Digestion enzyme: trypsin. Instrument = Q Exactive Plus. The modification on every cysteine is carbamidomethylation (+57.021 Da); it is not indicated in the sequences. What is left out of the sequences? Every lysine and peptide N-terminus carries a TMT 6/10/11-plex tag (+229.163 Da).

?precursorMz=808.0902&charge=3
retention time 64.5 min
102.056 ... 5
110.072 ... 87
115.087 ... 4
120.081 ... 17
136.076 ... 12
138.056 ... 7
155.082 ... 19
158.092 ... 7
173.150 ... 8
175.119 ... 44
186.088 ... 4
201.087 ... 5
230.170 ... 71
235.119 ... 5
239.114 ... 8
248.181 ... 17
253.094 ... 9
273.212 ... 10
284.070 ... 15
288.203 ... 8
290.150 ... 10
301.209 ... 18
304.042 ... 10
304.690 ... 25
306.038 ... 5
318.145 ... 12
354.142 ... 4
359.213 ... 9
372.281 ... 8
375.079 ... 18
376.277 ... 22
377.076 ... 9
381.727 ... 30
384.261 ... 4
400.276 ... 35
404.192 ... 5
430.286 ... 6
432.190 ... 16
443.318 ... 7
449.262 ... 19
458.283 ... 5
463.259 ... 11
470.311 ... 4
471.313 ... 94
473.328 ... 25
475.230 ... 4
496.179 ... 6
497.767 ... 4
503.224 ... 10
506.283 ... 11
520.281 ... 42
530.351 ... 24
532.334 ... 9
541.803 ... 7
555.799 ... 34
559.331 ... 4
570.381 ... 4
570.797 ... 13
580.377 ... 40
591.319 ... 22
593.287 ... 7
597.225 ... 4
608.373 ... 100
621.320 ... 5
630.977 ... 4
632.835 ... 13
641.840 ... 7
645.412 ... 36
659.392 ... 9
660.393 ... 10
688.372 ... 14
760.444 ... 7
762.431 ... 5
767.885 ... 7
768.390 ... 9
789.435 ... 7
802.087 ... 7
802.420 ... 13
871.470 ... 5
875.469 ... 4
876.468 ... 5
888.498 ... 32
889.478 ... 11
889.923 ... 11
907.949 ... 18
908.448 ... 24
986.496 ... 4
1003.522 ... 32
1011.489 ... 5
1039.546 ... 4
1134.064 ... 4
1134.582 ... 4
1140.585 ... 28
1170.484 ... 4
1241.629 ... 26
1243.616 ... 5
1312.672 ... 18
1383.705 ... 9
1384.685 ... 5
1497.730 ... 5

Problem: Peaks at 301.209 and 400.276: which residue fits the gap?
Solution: Spacing 99.067 -> valine (V), residue mass 99.068.

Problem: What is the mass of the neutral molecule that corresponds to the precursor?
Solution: 2421.249 Da, i.e. (m/z − 1.00728) × 3.

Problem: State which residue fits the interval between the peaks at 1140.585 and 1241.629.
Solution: The spacing of 101.044 matches threonine (T), whose residue mass is 101.048.

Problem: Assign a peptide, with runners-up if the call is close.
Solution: AVAHPGYNAATHDQDIMLLR, 99%

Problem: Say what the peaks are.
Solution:
110.072 → imm(H)
136.076 → imm(Y)
155.082 → internal PG
158.092 → y1-NH3+
175.119 → y1+
186.088 → internal NA
230.170 → cleaved tag
235.119 → internal HP
239.114 → internal TH
253.094 → internal HD
273.212 → a1+
288.203 → y2+
301.209 → b1+
304.690 → b4++
318.145 → internal PGY
354.142 → internal THD
372.281 → a2+
381.727 → b6++
384.261 → y3-NH3+
400.276 → b2+
432.190 → internal PGYN
443.318 → a3+
463.259 → b7++
471.313 → b3+
496.179 → internal HDQD
503.224 → internal PGYNA
520.281 → b8++
555.799 → b9++
570.797 → y9++
580.377 → a4+
591.319 → b10++
608.373 → b4+
621.320 → y10++
632.835 → b11-H2O++
641.840 → b11++
645.412 → y5+
760.444 → y6+
767.885 → b13++
768.390 → b13++ iso1
802.087 → p-H2O+++
802.420 → p-NH3+++
871.470 → y7-NH3+
888.498 → y7+
907.949 → y16++
908.448 → y16++ iso1
986.496 → y8-NH3+
1003.522 → y8+
1011.489 → b17++
1039.546 → b8+
1140.585 → y9+
1241.629 → y10+
1312.672 → y11+
1383.705 → y12+

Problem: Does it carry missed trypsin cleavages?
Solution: None were missed.

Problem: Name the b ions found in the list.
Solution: b1, b2, b3, b4, b6, b7, b8, b9, b10, b11, b13 and b17.

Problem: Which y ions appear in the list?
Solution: y1, y2, y5, y6, y7, y8, y9, y10, y11, y12 and y16.